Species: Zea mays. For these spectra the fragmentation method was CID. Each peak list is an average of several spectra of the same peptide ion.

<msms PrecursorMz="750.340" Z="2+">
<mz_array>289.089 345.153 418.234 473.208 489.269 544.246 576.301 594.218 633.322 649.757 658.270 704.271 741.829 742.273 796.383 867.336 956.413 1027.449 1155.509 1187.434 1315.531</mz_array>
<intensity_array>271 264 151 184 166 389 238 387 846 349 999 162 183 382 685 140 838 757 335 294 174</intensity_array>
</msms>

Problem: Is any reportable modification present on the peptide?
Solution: Yes - carbamidomethylation on C3 and carbamidomethylation on C6.

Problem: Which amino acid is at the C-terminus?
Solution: The residue is arginine (R).

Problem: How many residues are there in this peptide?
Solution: The peptide has 14 residues.

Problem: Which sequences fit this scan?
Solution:
  AIC[+57.0215]QAC[+57.0215]YGSASGVR: 99%

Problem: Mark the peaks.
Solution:
* 289.089 = C[+57.0215]Q internal
* 345.153 = b3
* 418.234 = y4
* 473.208 = b4
* 489.269 = y5
* 544.246 = b5
* 576.301 = y6
* 633.322 = y7
* 649.757 = y12-NH3(2+)
* 658.270 = y12(2+)
* 704.271 = b6
* 796.383 = y8
* 867.336 = b7
* 956.413 = y9
* 1027.449 = y10
* 1155.509 = y11
* 1315.531 = y12

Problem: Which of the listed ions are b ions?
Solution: b3, b4, b5, b6 and b7.

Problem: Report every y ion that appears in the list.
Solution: y4, y5, y6, y7, y8, y9, y10, y11 and y12.

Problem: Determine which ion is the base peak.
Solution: The peak at m/z 658.270 is assigned to y12(2+), which represents the last 12 residues (CQACYGSASGVR), charge 2+.